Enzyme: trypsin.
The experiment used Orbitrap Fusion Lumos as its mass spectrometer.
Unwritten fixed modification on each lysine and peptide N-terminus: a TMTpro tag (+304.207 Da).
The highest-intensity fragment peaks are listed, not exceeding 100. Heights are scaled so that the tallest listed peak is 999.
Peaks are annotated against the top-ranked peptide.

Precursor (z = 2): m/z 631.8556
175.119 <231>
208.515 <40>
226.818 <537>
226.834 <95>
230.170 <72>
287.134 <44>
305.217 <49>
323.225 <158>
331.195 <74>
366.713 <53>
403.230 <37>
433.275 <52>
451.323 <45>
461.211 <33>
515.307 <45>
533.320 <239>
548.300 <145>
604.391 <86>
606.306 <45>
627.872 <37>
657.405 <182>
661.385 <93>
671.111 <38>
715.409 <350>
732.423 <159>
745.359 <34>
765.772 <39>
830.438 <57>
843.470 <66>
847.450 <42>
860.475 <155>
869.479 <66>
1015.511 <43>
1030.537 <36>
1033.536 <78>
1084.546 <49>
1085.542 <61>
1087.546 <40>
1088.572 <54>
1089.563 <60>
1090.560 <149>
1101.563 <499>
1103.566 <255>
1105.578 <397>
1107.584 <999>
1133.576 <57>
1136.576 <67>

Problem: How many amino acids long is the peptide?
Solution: The peptide has 8 residues.

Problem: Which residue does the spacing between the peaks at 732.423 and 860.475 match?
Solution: A difference of 128.052 is observed; it matches glutamine (Q), residue mass 128.059.

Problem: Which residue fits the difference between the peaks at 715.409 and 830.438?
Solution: The gap is 115.029, which matches asparagine (N) with deamidation, residue mass 115.027.

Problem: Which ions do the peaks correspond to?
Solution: [(175.119, "y1"), (287.134, "y2-NH3"), (305.217, "intact tag"), (403.230, "y3"), (433.275, "b1"), (548.300, "b2"), (661.385, "b3"), (715.409, "y6"), (732.423, "b4"), (830.438, "y7"), (860.475, "b5")]

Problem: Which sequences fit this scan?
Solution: QN[+0.9840]LAQVER (near certain, 99%)